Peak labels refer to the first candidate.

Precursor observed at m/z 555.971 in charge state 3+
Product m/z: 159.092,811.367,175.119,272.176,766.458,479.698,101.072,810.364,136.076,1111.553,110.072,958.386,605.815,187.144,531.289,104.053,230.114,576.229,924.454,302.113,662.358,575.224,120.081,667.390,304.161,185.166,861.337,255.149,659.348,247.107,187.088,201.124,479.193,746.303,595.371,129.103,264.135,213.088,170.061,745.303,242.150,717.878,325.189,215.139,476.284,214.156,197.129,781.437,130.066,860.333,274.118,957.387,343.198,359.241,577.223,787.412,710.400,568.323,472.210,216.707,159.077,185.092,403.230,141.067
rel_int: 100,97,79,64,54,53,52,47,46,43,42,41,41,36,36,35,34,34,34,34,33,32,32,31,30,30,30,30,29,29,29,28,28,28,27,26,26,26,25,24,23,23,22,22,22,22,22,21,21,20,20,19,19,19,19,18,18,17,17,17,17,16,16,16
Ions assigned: 175.119 -> y1 +R, 359.241 -> y3 +LA, 595.371 -> y5 +HV, 710.400 -> y6 +N[Deamidated], 781.437 -> y7 +A, 1111.553 -> y10 +SDQ, 605.815 -> y11^2 +V, 662.358 -> y12^2 +L, 215.139 -> b2 +IT, 343.198 -> b3 +Q, 717.878 -> y13-NH3^2, 197.129 -> b2-H2O, 325.189 -> b3-H2O, 187.144 -> a2, 101.072 -> Q immonium, 110.072 -> H immonium
Proposed peptides:
* ITQLVSDQAN[Deamidated]HVLAR, probability 0.99
PTMs: deamidation on N10; Chemical formula: C71H120N22O24; Calculated mass: 1664.8846 Da; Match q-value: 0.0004; From protein: Kinesin-like protein KIF21A (KIF21A, Q7Z4S6); Protein's organism: Homo sapiens; Measured neutral mass: 1664.891 Da

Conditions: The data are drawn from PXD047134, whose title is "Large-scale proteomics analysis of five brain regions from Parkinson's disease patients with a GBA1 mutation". Biological source: Homo sapiens. Sample conditions: material: brain tissue; clinical group: idiopathic Parkinson's disease. Digestion was done with trypsin. For these measurements the instrument was Q Exactive HF and fragmentation was done by HCD.